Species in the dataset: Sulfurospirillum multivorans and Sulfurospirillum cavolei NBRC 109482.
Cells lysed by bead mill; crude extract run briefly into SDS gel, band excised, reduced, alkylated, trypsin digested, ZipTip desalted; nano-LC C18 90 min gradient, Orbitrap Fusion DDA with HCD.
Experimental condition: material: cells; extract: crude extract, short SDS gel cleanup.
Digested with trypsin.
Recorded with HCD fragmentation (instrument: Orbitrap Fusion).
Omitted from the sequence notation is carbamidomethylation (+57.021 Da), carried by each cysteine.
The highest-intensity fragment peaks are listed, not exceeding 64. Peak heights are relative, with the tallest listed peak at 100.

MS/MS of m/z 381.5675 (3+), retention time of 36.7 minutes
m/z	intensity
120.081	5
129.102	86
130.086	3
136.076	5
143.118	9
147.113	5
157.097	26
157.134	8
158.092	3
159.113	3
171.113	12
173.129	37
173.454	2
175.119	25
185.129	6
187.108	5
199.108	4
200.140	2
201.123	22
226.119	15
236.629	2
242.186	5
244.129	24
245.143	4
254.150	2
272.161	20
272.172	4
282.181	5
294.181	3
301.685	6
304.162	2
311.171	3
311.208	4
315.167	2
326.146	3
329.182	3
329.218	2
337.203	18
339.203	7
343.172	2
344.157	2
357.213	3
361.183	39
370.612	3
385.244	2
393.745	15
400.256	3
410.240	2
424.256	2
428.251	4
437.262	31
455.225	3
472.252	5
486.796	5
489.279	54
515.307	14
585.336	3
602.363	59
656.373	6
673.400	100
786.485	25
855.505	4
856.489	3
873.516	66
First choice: LGVSLALKGER - confident, 99%
Mods: none | Formula: C50H91N15O15 | Calculated mass: 1141.6819 Da | Share of listed intensity explained: 93% | Backbone bonds with an ion: 10 of 10 | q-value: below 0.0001 | Source protein: Small ribosomal subunit protein uS4 (rpsD, A0AA86E0M6) | Residues: 15-25 | Organism: Sulfurospirillum multivorans | Neutral mass: 1141.681 Da
Fragment ions:
120.081	5	unknown
129.102	86	int GV-CO
130.086	3	unknown
136.076	5	unknown
143.118	9	a2+
147.113	5	unknown
157.097	26	int GV
157.134	8	int LA-CO
158.092	3	y1-NH3+
159.113	3	int VS-CO
171.113	12	b2+
173.129	37	int SL-CO
173.454	2	unknown
175.119	25	y1+
185.129	6	int LA
187.108	5	int VS
199.108	4	unknown
200.140	2	unknown
201.123	22	int SL
226.119	15	int GVS-H2O
236.629	2	y4-NH3++
242.186	5	a3+
244.129	24	int GVS
245.143	4	y4++
254.150	2	int SLA-H2O
272.161	20	int SLA
272.172	4	unknown
282.181	5	unknown
294.181	3	unknown
301.685	6	y5++
304.162	2	y2+
311.171	3	unknown
311.208	4	unknown
315.167	2	int KGE
326.146	3	unknown
329.182	3	unknown
329.218	2	a4+
337.203	18	y6++
339.203	7	b4-H2O+
343.172	2	y3-H2O+
344.157	2	y3-NH3+
357.213	3	b4+
361.183	39	y3+
370.612	3	unknown
385.244	2	int SLAL
393.745	15	y7++
400.256	3	unknown
410.240	2	unknown
424.256	2	unknown
428.251	4	int LKGE
437.262	31	y8++
455.225	3	unknown
472.252	5	y4-NH3+
486.796	5	y9++
489.279	54	y4+
515.307	14	y10++
585.336	3	y5-NH3+
602.363	59	y5+
656.373	6	y6-NH3+
673.400	100	y6+
786.485	25	y7+
855.505	4	y8-H2O+
856.489	3	y8-NH3+
873.516	66	y8+